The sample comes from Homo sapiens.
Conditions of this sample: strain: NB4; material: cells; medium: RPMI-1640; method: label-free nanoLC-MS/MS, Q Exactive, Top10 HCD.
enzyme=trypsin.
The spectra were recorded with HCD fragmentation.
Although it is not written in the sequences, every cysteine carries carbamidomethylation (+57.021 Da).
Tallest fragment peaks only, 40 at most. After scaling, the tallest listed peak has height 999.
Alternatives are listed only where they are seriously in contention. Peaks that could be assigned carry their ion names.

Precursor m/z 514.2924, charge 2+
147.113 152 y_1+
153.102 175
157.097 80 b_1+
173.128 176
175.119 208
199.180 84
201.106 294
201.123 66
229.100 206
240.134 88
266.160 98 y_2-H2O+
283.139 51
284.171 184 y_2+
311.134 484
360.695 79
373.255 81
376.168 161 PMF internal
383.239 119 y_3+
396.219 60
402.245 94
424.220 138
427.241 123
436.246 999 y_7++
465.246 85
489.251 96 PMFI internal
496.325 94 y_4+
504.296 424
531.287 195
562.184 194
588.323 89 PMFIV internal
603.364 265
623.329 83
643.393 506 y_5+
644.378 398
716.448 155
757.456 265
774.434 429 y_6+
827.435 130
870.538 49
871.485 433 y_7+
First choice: [+43.0058]-IPMFIVHK, 99%
Modifications: carbamylation on the N-terminus | Monoisotopic mass: 1026.5685 Da | Mass error: +1.7 ppm | Bonds covered: 7 of 7 | Protein's organism: Homo sapiens | Order taken from the database: none